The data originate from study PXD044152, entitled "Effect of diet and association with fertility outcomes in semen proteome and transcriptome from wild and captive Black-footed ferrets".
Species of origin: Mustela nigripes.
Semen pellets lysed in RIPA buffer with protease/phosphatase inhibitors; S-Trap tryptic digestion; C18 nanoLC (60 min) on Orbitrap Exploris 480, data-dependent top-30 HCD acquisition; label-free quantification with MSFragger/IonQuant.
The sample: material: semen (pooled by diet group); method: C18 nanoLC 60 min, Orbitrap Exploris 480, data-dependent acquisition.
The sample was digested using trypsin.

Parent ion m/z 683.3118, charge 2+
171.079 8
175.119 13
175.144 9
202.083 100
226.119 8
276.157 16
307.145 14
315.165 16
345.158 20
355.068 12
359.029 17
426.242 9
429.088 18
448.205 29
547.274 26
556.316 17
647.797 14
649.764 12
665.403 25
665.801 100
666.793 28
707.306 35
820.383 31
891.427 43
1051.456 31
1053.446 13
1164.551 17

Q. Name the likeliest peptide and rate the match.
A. {"SNLC[+57.0215]ALC[+57.0215]VGDEK": "99%"}

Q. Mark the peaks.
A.
276.157	y2
448.205	y4
547.274	y5
707.306	y6
820.383	y7
891.427	y8
1051.456	y9
1164.551	y10
202.083	b2
315.165	b3
345.158	internal LC[+57.0215]A

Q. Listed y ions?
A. y2, y4, y5, y6, y7, y8, y9 and y10.